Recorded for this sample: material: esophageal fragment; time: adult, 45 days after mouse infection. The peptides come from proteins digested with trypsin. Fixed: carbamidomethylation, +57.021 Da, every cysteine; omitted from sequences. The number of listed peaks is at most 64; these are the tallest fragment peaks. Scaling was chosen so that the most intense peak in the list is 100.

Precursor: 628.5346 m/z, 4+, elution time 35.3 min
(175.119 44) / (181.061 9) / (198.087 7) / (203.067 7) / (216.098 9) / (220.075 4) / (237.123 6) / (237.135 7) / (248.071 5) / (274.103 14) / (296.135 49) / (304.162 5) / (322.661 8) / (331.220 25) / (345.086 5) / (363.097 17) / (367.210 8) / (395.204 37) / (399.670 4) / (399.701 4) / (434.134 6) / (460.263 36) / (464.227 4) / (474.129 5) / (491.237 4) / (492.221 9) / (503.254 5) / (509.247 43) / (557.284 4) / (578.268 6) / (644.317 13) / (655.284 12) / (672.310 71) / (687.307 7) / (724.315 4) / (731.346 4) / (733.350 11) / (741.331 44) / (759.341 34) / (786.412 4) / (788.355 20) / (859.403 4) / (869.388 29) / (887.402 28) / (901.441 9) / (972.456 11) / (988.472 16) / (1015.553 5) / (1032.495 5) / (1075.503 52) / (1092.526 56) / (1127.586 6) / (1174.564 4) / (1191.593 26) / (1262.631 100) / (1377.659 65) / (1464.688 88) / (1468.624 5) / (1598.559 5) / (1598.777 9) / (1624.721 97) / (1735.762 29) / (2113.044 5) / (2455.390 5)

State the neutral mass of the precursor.
(m/z − 1.00728) × 4 = 2510.109 Da.

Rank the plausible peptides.
1) TGHVNYSQCSDAVSSLTEDERR	confident, 99%

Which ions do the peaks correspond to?
175.119 is y1; 198.087 is internal-SQ-H2O; 203.067 is internal-SD; 216.098 is internal-SQ; 220.075 is internal-CS-CO; 237.135 is internal-HV; 248.071 is internal-CS; 274.103 is internal-SDA; 296.135 is b3; 331.220 is y2; 345.086 is internal-CSD-H2O; 363.097 is internal-CSD; 367.210 is a4; 395.204 is b4; 434.134 is internal-CSDA; 460.263 is y3; 491.237 is b5-H2O; 492.221 is b5-NH3; 503.254 is y8++; 509.247 is b5; 557.284 is y4-H2O; 644.317 is a6; 655.284 is b6-NH3; 672.310 is b6; 687.307 is y5-NH3; 731.346 is a7; 741.331 is b7-H2O; 759.341 is b7; 788.355 is y6-NH3; 859.403 is a8; 869.388 is b8-H2O; 887.402 is b8; 901.441 is y7-NH3; 988.472 is y8-NH3; 1075.503 is y9-NH3; 1092.526 is y9; 1174.564 is y10-NH3; 1191.593 is y10; 1262.631 is y11; 1377.659 is y12; 1464.688 is y13; 1624.721 is y14; 1735.762 is y15-NH3

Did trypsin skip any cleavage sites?
1, after R21.

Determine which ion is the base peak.
Peak m/z 1262.631 -> y11: the last 11 residues (AVSSLTEDERR), charge 1+.

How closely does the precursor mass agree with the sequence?
Referenced to the computed m/z of 628.5346, the error is 0.0 ppm.